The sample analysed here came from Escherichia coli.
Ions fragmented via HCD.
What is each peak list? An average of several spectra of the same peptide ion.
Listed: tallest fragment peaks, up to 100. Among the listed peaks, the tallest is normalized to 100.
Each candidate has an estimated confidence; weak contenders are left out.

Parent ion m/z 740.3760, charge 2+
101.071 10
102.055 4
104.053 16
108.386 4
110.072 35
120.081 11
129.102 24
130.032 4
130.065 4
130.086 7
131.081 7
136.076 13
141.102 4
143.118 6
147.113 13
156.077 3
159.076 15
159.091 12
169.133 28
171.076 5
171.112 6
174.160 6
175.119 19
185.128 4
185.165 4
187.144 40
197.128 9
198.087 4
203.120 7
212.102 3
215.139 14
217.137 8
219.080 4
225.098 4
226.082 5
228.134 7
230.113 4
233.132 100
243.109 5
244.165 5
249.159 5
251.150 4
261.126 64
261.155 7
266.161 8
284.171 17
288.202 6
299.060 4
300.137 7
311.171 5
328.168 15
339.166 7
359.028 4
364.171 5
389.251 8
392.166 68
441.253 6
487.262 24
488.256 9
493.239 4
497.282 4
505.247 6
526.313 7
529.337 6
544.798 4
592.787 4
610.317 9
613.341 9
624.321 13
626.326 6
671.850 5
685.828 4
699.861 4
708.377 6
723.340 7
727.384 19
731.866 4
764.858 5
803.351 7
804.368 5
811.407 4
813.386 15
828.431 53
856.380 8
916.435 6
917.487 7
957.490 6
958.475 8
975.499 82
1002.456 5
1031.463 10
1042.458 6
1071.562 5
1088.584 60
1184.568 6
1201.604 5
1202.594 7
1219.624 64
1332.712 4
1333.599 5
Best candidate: M[Oxidation]IMLFTNSHTIR (very high, 99%)
Modifications: oxidation on M1
Calculated monoisotopic mass: 1478.7374 Da
Species: Escherichia coli
Order not shown by the fragments: none
Fragment matches: y1 175.119, y2 288.202, y3 389.251, y4 526.313, y5 613.341, y6 727.384, y7 828.431, y8 975.499, y8²⁺ 488.256, y9 1088.584, y9²⁺ 544.798, y10 1219.624, y10²⁺ 610.317, y11 1332.712, b2 261.126, b3 392.166, b4 505.247, y7-NH3 811.407, y8-H2O 957.490, y8-NH3 958.475, y9-NH3 1071.562, y10-H2O 1201.604, y10-NH3 1202.594, b2-CH4SO 197.128, b3-CH4SO 328.168, b4-CH4SO 441.253, a2 233.132, a3 364.171, precursor-CH4SO²⁺ 708.377, precursor-NH3²⁺ 731.866, int TI-CO 187.144, int TI 215.139, int SH 225.098, int LF 261.155, immonium M 104.053, immonium H 110.072, immonium F 120.081